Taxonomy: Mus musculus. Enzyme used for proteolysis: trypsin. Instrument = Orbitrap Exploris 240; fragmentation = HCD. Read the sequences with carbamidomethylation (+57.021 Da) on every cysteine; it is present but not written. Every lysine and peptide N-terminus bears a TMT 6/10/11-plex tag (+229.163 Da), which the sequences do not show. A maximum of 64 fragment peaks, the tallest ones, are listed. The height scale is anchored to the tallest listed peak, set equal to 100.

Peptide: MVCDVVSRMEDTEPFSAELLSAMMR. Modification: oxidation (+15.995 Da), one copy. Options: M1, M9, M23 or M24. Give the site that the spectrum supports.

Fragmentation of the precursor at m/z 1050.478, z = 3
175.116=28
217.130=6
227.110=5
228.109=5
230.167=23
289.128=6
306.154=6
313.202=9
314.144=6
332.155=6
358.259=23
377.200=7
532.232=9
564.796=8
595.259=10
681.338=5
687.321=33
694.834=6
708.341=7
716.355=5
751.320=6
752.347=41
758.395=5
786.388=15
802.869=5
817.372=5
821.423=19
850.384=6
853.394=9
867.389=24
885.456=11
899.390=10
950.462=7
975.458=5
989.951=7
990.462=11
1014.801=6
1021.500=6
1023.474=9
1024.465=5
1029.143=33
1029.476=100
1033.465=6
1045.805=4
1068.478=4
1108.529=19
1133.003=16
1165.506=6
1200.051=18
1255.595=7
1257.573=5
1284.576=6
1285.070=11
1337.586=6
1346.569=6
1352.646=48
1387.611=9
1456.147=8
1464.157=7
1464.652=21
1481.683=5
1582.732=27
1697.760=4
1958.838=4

M(ox)VCDVVSRMEDTEPFSAELLSAMMR, modified at M1. Placement on M1 fits b1 at 377.200, b4 at 751.320 and y21++ at 1200.051; placement on M9 does not. The evidence from y7 at 821.423, y12 at 1352.646 and y14 at 1582.732 fits M1 and not M23. Ion evidence (y7 at 821.423, y12 at 1352.646 and y14 at 1582.732) fits M1, not M24.

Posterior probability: 99%
Peak identities: y1 175.116 | whole tag 230.167 | y2-NH3 289.128 | y2 306.154 | int. PFS-H2O 314.144 | int. PFS 332.155 | b1 377.200 | int. PFSAE 532.232 | y5 595.259 | b4-CH4SO 687.321 | y6 708.341 | b4 751.320 | b5-CH4SO 786.388 | y7 821.423 | b5 850.384 | b6-CH4SO 885.456 | b13++ 899.390 | y8 950.462 | y9 1021.500 | precursor-CH4SO+++ 1029.143 | precursor-CH4SO+++ isotope 1029.476 | y10 1108.529 | y21++ 1200.051 | y11 1255.595 | y22++ 1257.573 | y23++ 1337.586 | y12 1352.646 | y13-NH3 1464.652 | y13 1481.683 | y14 1582.732 | y15 1697.760